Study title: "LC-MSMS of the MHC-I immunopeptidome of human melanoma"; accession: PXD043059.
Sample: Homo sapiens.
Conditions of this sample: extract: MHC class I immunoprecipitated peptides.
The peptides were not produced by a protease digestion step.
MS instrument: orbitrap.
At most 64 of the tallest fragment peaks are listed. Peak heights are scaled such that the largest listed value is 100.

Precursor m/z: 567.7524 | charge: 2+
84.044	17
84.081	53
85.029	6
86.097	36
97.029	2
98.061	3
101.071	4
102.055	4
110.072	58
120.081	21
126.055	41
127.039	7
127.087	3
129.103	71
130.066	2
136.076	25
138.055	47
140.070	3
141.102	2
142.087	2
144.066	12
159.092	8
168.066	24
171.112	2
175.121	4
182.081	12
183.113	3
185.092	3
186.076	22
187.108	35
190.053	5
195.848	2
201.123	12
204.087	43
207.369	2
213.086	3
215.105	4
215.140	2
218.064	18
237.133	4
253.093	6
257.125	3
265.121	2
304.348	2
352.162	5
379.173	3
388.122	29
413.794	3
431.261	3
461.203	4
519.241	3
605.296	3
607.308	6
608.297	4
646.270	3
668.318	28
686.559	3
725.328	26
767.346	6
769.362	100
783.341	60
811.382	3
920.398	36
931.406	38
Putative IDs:
  DVHDGRSWY (0.95)
Mods: none
Precursor error: +1.1 ppm
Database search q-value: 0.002
Taxon: Homo sapiens
Order taken from the database: D1-V2, G5-S7
Fragment assignments: 182.081 [y1 +Y], 668.318 [y5], 783.341 [y6 +D], 920.398 [y7 +H], 215.105 [b2 +DV], 352.162 [b3 +H], 767.346 [b7], 187.108 [a2], 110.072 [imm(H)], 136.076 [imm(Y)], 159.092 [imm(W)]